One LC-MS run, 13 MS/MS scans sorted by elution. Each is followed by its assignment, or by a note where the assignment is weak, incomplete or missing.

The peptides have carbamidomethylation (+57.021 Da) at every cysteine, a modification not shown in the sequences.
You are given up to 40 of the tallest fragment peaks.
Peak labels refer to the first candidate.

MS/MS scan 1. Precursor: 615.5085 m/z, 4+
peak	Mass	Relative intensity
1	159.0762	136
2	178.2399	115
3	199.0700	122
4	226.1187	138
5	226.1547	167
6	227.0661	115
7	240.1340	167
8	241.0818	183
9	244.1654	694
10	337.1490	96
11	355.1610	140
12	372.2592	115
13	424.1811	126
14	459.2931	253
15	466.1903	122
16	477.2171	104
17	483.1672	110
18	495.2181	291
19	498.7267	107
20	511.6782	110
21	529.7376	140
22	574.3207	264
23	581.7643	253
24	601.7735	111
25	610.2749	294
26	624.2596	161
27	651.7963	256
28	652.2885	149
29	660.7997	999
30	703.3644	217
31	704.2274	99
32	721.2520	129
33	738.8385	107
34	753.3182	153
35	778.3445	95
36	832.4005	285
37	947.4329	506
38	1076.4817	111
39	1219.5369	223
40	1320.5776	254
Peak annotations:
m/z 244.1654: y2
m/z 372.2592: y3
m/z 459.2931: y4
m/z 574.3207: y5
m/z 703.3644: y6
m/z 832.4005: y7
m/z 947.4329: y8
m/z 581.7643: y10++
m/z 1219.5369: y11
m/z 610.2749: y11++
m/z 1320.5776: y12
m/z 660.7997: y12++
m/z 738.8385: y14++
m/z 226.1547: y2-H2O
m/z 529.7376: y9-NH3++
m/z 651.7963: y12-H2O++
m/z 652.2885: y12-NH3++
m/z 240.1340: b2-NH3
m/z 721.2520: b6-H2O
m/z 483.1672: b8-H2O++
m/z 511.6782: b9-H2O++
m/z 159.0762: internal-TG
Ranking:
* QKS[Phospho]DAEEDGVTGSQDEEDSKPK - very strong, 99%
Chemical formula: C94H152N27O48P
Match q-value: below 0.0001
Species: Mus musculus
Order taken from the database: Q1-D8, G9-V10, S13-Q14, P21-K22

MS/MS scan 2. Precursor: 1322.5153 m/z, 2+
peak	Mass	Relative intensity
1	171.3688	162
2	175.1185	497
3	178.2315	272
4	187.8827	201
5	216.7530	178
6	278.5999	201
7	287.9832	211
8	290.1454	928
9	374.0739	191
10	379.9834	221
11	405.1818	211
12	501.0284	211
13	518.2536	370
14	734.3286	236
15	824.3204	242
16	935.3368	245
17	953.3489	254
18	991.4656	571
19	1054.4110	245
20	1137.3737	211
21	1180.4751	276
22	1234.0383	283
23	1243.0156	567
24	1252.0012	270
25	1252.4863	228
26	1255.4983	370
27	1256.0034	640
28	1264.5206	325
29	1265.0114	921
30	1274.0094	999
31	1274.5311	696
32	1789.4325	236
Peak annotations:
m/z 175.1185: y1
m/z 290.1454: y2
m/z 518.2536: y4
m/z 734.3286: y6
m/z 991.4656: y8
m/z 824.3204: b9
m/z 953.3489: b10
m/z 1054.4110: b11
m/z 1180.4751: y22-H3PO4++
m/z 935.3368: b10-H2O
m/z 1252.4863: b13-H3PO4
Ranking:
* EGEAAGGDHETES[Phospho]TSDKETDIDDR - weak, 45%
* EGEAAGGDHETESTS[Phospho]DKETDIDDR - very weak, 25%
* EGEAAGGDHETEST[Phospho]SDKETDIDDR - very weak, 10%
* EGEAAGGDHET[Phospho]ESTSDKETDIDDR - very weak, 5%
These differ only in where the modification sits.
Species: Mus musculus

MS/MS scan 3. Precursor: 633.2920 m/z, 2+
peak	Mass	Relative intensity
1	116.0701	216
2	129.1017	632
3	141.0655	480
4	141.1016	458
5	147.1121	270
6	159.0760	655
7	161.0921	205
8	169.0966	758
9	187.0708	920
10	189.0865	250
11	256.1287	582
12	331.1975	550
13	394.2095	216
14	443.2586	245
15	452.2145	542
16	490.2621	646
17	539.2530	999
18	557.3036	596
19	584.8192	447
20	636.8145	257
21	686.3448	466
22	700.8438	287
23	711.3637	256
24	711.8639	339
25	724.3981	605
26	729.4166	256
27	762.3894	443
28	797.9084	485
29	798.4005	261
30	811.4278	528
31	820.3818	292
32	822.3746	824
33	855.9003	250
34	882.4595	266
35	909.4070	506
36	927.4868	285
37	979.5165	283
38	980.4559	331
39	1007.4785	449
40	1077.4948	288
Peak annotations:
m/z 147.1121: y1
m/z 331.1975: y3
m/z 822.3746: y7
m/z 909.4070: y8
m/z 1077.4948: y10
m/z 539.2530: y10++
m/z 189.0865: b2
m/z 129.1017: y1-H2O
m/z 724.3981: y7-H3PO4
m/z 811.4278: y8-H3PO4
m/z 882.4595: y9-H3PO4
m/z 979.5165: y10-H3PO4
m/z 490.2621: y10-H3PO4++
m/z 161.0921: a2
m/z 256.1287: internal-PAS
Ranking:
* STPASPVQS[Phospho]PSK - very strong, 98%
Chemical formula: C50H85N14O22P
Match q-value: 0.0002
Species: Mus musculus
Order taken from the database: S1-T2, P3-A4, P6-S9, P10-S11
Likely co-fragmented peptide: SEGHEEKPLPPAQSQTQEGGPAAGK, charge 4, m/z 633.31; its peaks: y5 443.2586, y7 557.3036, y8 686.3448, b9 1007.4785

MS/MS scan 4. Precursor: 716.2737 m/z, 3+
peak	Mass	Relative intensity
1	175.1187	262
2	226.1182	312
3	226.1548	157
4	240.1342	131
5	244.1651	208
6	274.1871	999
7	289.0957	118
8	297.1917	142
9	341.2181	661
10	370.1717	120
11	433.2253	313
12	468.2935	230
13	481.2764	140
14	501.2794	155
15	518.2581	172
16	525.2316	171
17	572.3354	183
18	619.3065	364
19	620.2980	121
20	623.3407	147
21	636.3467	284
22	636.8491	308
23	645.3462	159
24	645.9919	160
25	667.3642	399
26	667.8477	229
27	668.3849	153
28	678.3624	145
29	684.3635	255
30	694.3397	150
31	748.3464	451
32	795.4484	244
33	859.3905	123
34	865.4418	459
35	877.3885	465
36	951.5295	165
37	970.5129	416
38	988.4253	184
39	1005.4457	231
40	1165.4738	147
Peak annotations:
m/z 175.1187: y1
m/z 274.1871: y2
m/z 518.2581: y4
m/z 619.3065: y5
m/z 748.3464: y6
m/z 877.3885: y7
m/z 1005.4457: y8
m/z 1165.4738: y9
m/z 370.1717: b4
m/z 988.4253: y8-NH3
Ranking:
* SGPQCSS[Phospho]PTCQEETEDVR - moderate, 75%
* SGPQCS[Phospho]SPTCQEETEDVR - very weak, 15%
These differ only in where the modification sits.
Species: Mus musculus

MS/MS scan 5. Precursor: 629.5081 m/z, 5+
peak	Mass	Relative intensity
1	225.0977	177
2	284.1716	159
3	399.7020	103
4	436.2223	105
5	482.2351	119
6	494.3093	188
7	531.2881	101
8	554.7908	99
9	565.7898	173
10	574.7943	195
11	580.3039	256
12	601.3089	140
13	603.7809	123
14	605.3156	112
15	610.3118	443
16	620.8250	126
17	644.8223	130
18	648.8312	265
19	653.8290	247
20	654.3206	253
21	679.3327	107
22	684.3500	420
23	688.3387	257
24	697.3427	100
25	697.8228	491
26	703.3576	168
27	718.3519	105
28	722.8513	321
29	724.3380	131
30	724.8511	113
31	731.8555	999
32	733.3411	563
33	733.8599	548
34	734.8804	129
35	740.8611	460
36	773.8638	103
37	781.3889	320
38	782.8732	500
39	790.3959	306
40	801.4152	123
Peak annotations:
m/z 284.1716: y2
m/z 494.3093: y4
m/z 603.7809: y11++
m/z 697.8228: y13++
m/z 733.3411: y14++
m/z 782.8732: y15++
m/z 225.0977: b2
m/z 574.7943: b12++
m/z 610.3118: b13++
m/z 653.8290: b14++
m/z 436.2223: b14+++
m/z 697.3427: b15++
m/z 740.8611: b16++
m/z 790.3959: b17++
m/z 554.7908: y11-H3PO4++
m/z 605.3156: y12-H3PO4++
m/z 648.8312: y13-H3PO4++
m/z 684.3500: y14-H3PO4++
m/z 724.3380: y14-H2O++
m/z 773.8638: y15-H2O++
m/z 703.3576: b7-H2O
m/z 565.7898: b12-H2O++
m/z 601.3089: b13-H2O++
m/z 644.8223: b14-H2O++
m/z 688.3387: b15-H2O++
m/z 731.8555: b16-H2O++
m/z 781.3889: b17-H2O++
Ranking:
* HSSPVGRPSVGSASSSVVASTSGSKEGS[Phospho]PLHK - moderate, 70%
* HSSPVGRPSVGSASSSVVASTS[Phospho]GSKEGSPLHK - very weak, 10%
* HSSPVGRPSVGSASSSVVASTSGS[Phospho]KEGSPLHK - very weak, 5%
These differ only in where the modification sits.

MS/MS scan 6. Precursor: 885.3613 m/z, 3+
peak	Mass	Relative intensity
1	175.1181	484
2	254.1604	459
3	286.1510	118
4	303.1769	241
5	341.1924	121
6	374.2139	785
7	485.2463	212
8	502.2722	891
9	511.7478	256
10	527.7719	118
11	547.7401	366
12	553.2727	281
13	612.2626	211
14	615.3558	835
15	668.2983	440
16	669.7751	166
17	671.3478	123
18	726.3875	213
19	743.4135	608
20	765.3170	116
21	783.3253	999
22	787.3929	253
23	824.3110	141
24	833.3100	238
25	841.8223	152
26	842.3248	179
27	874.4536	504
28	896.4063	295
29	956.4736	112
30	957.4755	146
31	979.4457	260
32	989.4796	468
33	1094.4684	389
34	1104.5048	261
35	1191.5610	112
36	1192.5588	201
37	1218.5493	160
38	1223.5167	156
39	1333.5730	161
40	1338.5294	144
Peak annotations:
m/z 175.1181: y1
m/z 303.1769: y2
m/z 374.2139: y3
m/z 502.2722: y4
m/z 615.3558: y5
m/z 743.4135: y6
m/z 874.4536: y7
m/z 989.4796: y8
m/z 1104.5048: y9
m/z 1218.5493: y10
m/z 1333.5730: y11
m/z 254.1604: b2
m/z 341.1924: b3
m/z 553.2727: b5
m/z 668.2983: b6
m/z 783.3253: b7
m/z 896.4063: b8
m/z 286.1510: y2-NH3
m/z 485.2463: y4-NH3
m/z 726.3875: y6-NH3
m/z 765.3170: b7-H2O
m/z 979.4457: b9-H3PO4
m/z 1094.4684: b10-H3PO4
m/z 547.7401: b10-H3PO4++
m/z 1223.5167: b11-H3PO4
m/z 612.2626: b11-H3PO4++
m/z 1338.5294: b12-H3PO4
m/z 669.7751: b12-H3PO4++
m/z 841.8223: b15-H3PO4++
m/z 842.3248: b15-H3PO4++ 13C
Ranking:
* RPSPDDDLT[Phospho]DEDNDDMQLQAQR - very strong, 99%
Chemical formula: C101H161N32O48PS
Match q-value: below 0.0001
Species: Mus musculus
Order taken from the database: R1-P2, P4-D5, T9-E11

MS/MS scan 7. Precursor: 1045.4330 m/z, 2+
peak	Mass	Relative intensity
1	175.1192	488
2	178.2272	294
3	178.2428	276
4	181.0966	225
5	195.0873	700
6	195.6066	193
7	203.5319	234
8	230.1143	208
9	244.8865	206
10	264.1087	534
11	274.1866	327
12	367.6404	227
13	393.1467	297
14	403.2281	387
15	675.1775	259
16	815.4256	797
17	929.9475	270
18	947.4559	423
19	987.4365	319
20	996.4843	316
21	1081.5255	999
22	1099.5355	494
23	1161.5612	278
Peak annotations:
m/z 175.1192: y1
m/z 274.1866: y2
m/z 403.2281: y3
m/z 815.4256: y7
m/z 195.0873: b2
m/z 1099.5355: y10-H3PO4
m/z 264.1087: b3-H3PO4
m/z 393.1467: b4-H3PO4
Ranking:
* GHS[Phospho]ETSTLSS[Phospho]QPSIDEVR - very weak, 25%
* GHS[Phospho]ETSTLS[Phospho]SQPSIDEVR - very weak, 15%
* GHSETS[Phospho]TLSS[Phospho]QPSIDEVR - very weak, 15%
* GHSETS[Phospho]TLS[Phospho]SQPSIDEVR - very weak, 10%
These differ only in where the modification sits.

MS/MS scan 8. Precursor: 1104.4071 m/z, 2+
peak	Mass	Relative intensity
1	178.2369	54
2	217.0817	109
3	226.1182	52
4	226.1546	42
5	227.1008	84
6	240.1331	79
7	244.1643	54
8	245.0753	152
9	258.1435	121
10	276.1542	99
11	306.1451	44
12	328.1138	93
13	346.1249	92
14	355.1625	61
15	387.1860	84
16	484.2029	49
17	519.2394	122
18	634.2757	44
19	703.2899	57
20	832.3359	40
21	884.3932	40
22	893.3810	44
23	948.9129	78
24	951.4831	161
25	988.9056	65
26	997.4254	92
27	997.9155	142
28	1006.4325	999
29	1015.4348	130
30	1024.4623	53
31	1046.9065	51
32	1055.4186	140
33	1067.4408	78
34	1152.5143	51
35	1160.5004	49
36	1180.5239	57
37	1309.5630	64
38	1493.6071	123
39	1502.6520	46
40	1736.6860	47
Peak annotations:
m/z 276.1542: y2
m/z 519.2394: y4
m/z 634.2757: y5
m/z 1046.9065: y16++
m/z 245.0753: b2
m/z 346.1249: b3
m/z 258.1435: y2-H2O
m/z 387.1860: y3-H2O
m/z 703.2899: y6-H3PO4
m/z 832.3359: y7-H3PO4
m/z 997.9155: y16-H3PO4++
m/z 328.1138: b3-H2O
m/z 1067.4408: b9-H3PO4
m/z 1180.5239: b10-H3PO4
m/z 1309.5630: b11-H3PO4
m/z 217.0817: a2
m/z 1055.4186: parent-H3PO4++
m/z 306.1451: internal-TFG
Ranking:
* DETFGEYRS[Phospho]LES[Phospho]DNEEK - strong, 95%
Chemical formula: C85H128N22O43P2
Species: Mus musculus
Order taken from the database: F4-S12, N14-E15, E16-K17

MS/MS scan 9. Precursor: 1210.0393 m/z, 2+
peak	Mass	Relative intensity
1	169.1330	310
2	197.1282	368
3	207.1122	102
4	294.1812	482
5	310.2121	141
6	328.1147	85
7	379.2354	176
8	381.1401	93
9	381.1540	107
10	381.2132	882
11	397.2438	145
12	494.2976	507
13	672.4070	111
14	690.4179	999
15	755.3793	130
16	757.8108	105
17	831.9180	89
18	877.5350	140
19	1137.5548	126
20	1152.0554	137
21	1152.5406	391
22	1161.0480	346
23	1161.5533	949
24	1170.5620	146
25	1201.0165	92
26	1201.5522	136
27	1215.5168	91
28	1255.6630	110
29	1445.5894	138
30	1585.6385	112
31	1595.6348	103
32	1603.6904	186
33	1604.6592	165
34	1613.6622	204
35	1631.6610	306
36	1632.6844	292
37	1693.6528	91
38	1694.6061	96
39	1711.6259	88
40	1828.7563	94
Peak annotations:
m/z 294.1812: y2
m/z 381.2132: y3
m/z 494.2976: y4
m/z 690.4179: y6
m/z 672.4070: y6-H2O
m/z 328.1147: b3-H2O
m/z 1215.5168: b12-H3PO4
m/z 1445.5894: b14-H3PO4
m/z 1631.6610: b16-H3PO4
m/z 1711.6259: b16-H2O
m/z 1161.0480: parent-H3PO4++
m/z 1201.0165: parent-H2O++
m/z 169.1330: internal-VP-CO
m/z 197.1282: internal-VP
m/z 310.2121: internal-PVI
m/z 397.2438: internal-PVIS
Ranking:
* ESEAQDSVSRGS[Phospho]DDSVPVISFK - very weak, 30%
* ESEAQDS[Phospho]VSRGSDDSVPVISFK - very weak, 20%
* ESEAQDSVS[Phospho]RGSDDSVPVISFK - very weak, 20%
* ES[Phospho]EAQDSVSRGSDDSVPVISFK - very weak, 10%
These differ only in where the modification sits.
Species: Mus musculus

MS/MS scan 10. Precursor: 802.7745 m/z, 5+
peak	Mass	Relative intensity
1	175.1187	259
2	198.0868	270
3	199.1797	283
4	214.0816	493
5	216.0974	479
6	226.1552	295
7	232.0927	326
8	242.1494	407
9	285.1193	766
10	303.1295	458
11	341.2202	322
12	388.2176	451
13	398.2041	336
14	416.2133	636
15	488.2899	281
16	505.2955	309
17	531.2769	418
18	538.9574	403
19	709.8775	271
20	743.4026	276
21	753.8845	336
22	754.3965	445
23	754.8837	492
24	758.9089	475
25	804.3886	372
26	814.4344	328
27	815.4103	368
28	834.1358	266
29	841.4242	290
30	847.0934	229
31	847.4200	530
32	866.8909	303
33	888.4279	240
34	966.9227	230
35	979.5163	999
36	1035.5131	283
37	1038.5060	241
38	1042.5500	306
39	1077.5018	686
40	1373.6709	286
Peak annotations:
m/z 505.2955: y5
m/z 743.4026: y7
m/z 814.4344: y8
m/z 1042.5500: y10
m/z 1373.6709: y13
m/z 815.4103: y15++
m/z 1035.5131: y19++
m/z 847.0934: y23+++
m/z 232.0927: b3
m/z 303.1295: b4
m/z 416.2133: b5
m/z 214.0816: b3-H2O
m/z 285.1193: b4-H2O
m/z 398.2041: b5-H2O
m/z 388.2176: a5
m/z 198.0868: internal-GSA-H2O
m/z 216.0974: internal-GSA
Ranking:
* SGSALLQS[Phospho]QSSTEDPKDEPTELKQDSEDLATHSSALK - very weak, 30%
* SGSALLQSQS[Phospho]STEDPKDEPTELKQDSEDLATHSSALK - very weak, 25%
* SGSALLQSQSS[Phospho]TEDPKDEPTELKQDSEDLATHSSALK - very weak, 20%
* SGSALLQSQSST[Phospho]EDPKDEPTELKQDSEDLATHSSALK - very weak, 10%
These differ only in where the modification sits.
Species: Mus musculus

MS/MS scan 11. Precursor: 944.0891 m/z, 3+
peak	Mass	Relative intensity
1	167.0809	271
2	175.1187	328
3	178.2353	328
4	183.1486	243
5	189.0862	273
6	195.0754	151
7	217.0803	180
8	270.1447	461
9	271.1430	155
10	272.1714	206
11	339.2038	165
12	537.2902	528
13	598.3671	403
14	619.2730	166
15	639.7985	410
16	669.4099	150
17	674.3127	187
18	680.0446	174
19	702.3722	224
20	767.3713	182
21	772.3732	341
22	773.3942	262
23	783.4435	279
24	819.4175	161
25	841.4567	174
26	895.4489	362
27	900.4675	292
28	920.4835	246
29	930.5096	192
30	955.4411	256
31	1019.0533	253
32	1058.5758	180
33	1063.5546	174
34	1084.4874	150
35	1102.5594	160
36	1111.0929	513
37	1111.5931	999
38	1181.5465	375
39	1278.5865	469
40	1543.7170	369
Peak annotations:
m/z 175.1187: y1
m/z 537.2902: y5
m/z 767.3713: y7
m/z 955.4411: y9
m/z 1084.4874: y10
m/z 1181.5465: y11
m/z 1278.5865: y12
m/z 639.7985: y12++
m/z 189.0862: b2
m/z 674.3127: y13-H3PO4++
m/z 1543.7170: y15-H3PO4
m/z 772.3732: y15-H3PO4++
m/z 270.1447: b3-H2O
Ranking:
* TSVLGSSEDAIEPVS[Phospho]PPEGMTEPGHAR - strong, 90%
Chemical formula: C115H185N32O47PS
Species: Mus musculus
Order taken from the database: T1-S2, V3-S15, G19-M20, T21-E22, P23-A26

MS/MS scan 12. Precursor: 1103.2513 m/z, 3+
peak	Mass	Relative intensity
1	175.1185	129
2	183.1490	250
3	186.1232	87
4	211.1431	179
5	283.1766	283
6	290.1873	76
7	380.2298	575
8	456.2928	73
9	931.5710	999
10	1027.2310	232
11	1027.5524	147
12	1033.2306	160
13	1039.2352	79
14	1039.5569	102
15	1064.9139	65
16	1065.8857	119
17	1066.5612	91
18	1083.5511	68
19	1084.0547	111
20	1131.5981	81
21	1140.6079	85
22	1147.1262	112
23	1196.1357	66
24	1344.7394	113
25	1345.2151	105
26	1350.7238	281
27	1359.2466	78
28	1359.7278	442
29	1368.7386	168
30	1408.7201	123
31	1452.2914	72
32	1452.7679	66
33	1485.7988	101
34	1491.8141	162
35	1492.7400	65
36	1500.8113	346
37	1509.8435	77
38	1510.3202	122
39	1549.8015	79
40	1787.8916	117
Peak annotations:
m/z 175.1185: y1
m/z 456.2928: y4
m/z 931.5710: y9
m/z 211.1431: b2
m/z 1359.2466: y27-H3PO4++
m/z 290.1873: b3-H2O
m/z 183.1490: a2
m/z 283.1766: internal-PGK
m/z 380.2298: internal-PPGK
Ranking:
* LPPGKPGVGDVSRPFSPPIHSSS[Phospho]PPPIAPLAR - very weak, 30%
* LPPGKPGVGDVSRPFSPPIHS[Phospho]SSPPPIAPLAR - very weak, 15%
* LPPGKPGVGDVSRPFSPPIHSS[Phospho]SPPPIAPLAR - very weak, 5%
* LPPGKPGVGDVSRPFS[Phospho]PPIHSSSPPPIAPLAR - very weak, 5%
These differ only in where the modification sits.

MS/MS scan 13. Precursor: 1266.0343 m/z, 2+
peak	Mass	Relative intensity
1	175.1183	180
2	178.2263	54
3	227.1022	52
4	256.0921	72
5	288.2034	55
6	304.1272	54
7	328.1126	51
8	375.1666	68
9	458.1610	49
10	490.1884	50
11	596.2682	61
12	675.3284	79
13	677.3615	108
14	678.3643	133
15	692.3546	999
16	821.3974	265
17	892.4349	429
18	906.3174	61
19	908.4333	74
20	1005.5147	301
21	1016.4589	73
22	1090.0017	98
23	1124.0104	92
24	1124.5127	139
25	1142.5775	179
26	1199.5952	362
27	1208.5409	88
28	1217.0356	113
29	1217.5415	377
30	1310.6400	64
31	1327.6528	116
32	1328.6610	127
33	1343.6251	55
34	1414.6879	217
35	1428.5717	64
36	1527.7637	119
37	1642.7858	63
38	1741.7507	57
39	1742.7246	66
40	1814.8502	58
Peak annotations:
m/z 175.1183: y1
m/z 288.2034: y2
m/z 692.3546: y5
m/z 821.3974: y6
m/z 892.4349: y7
m/z 1005.5147: y8
m/z 1142.5775: y9
m/z 1199.5952: y10
m/z 1327.6528: y11
m/z 1414.6879: y12
m/z 1527.7637: y13
m/z 1642.7858: y14
m/z 1814.8502: y16
m/z 675.3284: y5-NH3
m/z 1310.6400: y11-NH3
m/z 1124.0104: y20-H3PO4++
m/z 256.0921: b3-H3PO4
m/z 490.1884: b5-H3PO4
m/z 906.3174: b9-H3PO4
m/z 1428.5717: b14-H3PO4
m/z 1217.0356: parent-H3PO4++
m/z 227.1022: internal-EP
m/z 1124.5127: y20-H3PO4++ 13C
m/z 1328.6610: y11 13C
Ranking:
* ADS[Phospho]FSEGDDLSQGHLAEPCFLR - weak, 55%
* ADSFS[Phospho]EGDDLSQGHLAEPCFLR - weak, 45%
These differ only in where the modification sits.
Species: Mus musculus

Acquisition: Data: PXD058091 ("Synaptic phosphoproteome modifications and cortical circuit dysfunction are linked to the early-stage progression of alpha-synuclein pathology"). Species sampled: Mus musculus. The sample: strain: C57; material: sensorimotor cortex homogenate; treatment: alpha-synuclein preformed fibrils; time: 3 months post-injection; extract: phosphopeptide enrichment (PolyMAC). The sample was digested using trypsin. Fragment spectra were generated by HCD and measured on Orbitrap Fusion Lumos.